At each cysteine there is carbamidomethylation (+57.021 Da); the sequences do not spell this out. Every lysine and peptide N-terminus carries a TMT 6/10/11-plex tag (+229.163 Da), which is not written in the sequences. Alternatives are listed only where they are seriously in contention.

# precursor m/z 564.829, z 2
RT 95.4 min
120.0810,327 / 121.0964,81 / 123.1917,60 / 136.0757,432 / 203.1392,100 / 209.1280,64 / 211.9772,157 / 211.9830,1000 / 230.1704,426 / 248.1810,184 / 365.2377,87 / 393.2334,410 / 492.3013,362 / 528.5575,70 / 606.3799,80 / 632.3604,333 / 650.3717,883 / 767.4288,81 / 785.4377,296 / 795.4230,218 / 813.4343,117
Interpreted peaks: 203.1392 = y2, 393.2334 = b1, 492.3013 = b2, 650.3717 = b4, 813.4343 = b5, 632.3604 = b4-H2O, 795.4230 = b5-H2O, 365.2377 = a1, 785.4377 = a5, 136.0757 = imm(Y), 230.1704 = intact tag
Sequence: YVASYLLA [99%]
Mods: only the fixed ones
Elemental formula: C52[13C]4H86N9[15N]O14
Theoretical neutral mass: 1127.6430 Da
Bonds covered: 5 of 7
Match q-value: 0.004
Peptide ends: one end was not made by the enzyme

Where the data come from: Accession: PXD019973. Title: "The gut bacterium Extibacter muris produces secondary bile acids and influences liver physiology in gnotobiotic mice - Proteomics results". The sample comes from Mus musculus. Protease used: trypsin. The peptides were measured on Q Exactive HF.